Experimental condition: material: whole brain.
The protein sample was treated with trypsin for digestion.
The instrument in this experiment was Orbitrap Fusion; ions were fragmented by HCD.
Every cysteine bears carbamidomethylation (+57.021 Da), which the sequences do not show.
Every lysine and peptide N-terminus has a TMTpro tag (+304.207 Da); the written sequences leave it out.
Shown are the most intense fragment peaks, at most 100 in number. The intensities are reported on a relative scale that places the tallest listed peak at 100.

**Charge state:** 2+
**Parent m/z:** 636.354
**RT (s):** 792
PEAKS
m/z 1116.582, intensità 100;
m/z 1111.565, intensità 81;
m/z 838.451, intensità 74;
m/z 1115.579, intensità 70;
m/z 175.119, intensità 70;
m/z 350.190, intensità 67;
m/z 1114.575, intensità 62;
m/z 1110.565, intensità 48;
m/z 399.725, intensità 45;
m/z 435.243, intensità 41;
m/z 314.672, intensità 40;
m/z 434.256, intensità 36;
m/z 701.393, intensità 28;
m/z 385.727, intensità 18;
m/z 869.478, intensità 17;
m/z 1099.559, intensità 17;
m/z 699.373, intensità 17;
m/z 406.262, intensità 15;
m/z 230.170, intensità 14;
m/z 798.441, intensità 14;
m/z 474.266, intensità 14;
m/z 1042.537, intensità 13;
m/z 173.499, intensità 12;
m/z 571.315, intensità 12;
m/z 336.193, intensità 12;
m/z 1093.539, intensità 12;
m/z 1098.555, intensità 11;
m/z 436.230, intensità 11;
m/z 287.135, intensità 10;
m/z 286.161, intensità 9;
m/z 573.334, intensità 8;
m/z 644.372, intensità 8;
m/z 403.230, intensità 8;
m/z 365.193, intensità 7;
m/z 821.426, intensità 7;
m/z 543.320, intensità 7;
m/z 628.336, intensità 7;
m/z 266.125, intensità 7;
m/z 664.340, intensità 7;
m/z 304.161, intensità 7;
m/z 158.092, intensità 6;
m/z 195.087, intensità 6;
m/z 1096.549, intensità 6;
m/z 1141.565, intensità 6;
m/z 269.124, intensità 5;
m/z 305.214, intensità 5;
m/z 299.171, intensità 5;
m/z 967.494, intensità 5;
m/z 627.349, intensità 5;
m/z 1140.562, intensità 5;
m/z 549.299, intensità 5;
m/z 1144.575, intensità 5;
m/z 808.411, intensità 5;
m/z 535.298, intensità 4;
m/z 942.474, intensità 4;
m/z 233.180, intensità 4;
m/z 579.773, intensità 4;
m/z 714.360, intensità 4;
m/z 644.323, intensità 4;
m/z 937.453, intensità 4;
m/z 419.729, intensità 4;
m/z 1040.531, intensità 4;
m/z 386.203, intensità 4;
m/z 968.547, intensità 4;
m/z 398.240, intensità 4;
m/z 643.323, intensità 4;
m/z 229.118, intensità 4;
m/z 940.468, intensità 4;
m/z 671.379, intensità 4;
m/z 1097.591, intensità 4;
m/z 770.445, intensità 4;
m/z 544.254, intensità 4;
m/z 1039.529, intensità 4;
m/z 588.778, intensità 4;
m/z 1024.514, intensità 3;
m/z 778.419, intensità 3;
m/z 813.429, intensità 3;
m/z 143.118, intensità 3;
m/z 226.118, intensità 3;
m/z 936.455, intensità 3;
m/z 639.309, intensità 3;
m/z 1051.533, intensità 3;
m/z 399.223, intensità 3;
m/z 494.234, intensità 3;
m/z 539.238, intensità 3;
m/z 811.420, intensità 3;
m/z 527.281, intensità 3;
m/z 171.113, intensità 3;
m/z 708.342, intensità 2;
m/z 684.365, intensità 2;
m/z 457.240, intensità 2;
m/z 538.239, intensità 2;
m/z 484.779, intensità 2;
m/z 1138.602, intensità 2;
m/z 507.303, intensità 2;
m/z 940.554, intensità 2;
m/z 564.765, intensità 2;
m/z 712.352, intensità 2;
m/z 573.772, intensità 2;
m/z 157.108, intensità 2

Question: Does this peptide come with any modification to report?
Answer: Nope.

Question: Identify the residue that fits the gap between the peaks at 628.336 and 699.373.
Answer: Gap: 71.037 | Match: alanine (A) | Residue mass: 71.037

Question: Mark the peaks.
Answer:
  175.119 y1
  304.161 y2
  403.230 y3
  474.266 y4
  573.334 y5
  644.372 y6
  701.393 y7
  838.451 y8
  419.729 y8^2+
  434.256 b1
  571.315 b2
  628.336 b3
  699.373 b4
  350.190 b4^2+
  798.441 b5
  399.725 b5^2+
  869.478 b6
  435.243 b6^2+
  968.547 b7
  484.779 b7^2+
  1097.591 b8
  549.299 b8^2+
  157.108 y1-18
  158.092 y1-17
  287.135 y2-17
  386.203 y3-17
  457.240 y4-17
  684.365 y7-17
  821.426 y8-17
  406.262 a1
  543.320 a2
  671.379 a4
  770.445 a5
  940.554 a7
  627.349 prec-18^2+
  143.118 internal AV-28
  171.113 internal AV
  195.087 internal HG
  229.118 internal VE
  266.125 internal HGA
  299.171 internal GAVA
  365.193 internal HGAV
  399.223 internal VAVE
  305.214 whole tag

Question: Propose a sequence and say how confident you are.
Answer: EHGAVAVER (0.99)

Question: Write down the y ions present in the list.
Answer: y1, y2, y3, y4, y5, y6, y7 and y8.

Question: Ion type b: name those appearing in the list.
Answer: b1, b2, b3, b4, b5, b6, b7 and b8.

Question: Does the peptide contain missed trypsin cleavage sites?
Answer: The peptide contains none.

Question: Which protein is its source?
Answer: NSFL1 cofactor p47 (Nsfl1c, O35987), residues 128 to 136.